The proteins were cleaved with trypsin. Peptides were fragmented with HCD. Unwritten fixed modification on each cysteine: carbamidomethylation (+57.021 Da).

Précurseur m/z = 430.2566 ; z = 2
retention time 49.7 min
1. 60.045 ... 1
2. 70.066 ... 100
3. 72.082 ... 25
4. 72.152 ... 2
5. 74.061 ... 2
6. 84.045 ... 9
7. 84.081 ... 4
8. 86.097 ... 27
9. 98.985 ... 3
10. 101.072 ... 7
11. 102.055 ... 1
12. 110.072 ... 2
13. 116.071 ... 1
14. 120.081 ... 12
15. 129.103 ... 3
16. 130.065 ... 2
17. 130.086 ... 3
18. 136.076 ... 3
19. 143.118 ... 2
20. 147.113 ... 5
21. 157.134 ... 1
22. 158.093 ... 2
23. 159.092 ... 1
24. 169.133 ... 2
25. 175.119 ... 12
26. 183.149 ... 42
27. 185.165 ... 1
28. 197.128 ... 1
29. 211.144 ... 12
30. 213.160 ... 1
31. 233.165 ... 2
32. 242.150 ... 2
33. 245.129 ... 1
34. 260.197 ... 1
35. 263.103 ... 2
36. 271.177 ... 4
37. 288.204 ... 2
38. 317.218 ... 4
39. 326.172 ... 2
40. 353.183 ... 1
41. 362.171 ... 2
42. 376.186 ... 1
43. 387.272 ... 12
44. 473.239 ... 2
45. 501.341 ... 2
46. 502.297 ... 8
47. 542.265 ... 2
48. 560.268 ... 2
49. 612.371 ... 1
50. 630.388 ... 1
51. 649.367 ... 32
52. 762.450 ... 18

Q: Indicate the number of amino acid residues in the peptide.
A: 7 residues long.

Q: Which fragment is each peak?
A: y1 +R 175.119, y2 +I 288.204, y3 +V 387.272, y4 +D 502.297, y5 +F 649.367, y6 +L 762.450, b2 +PL 211.144, b4 +FD 473.239, y1-NH3 158.093, y2-NH3 271.177, a2 183.149, internal-VI-CO 185.165, internal-VI 213.160, internal-FD 263.103, internal-FDV 362.171, internal-LFD 376.186, imm P 70.066, imm V 72.082, imm L/I 86.097, imm F 120.081

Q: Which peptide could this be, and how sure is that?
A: PLFDVIR, highly likely

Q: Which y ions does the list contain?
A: y1, y2, y3, y4, y5 and y6.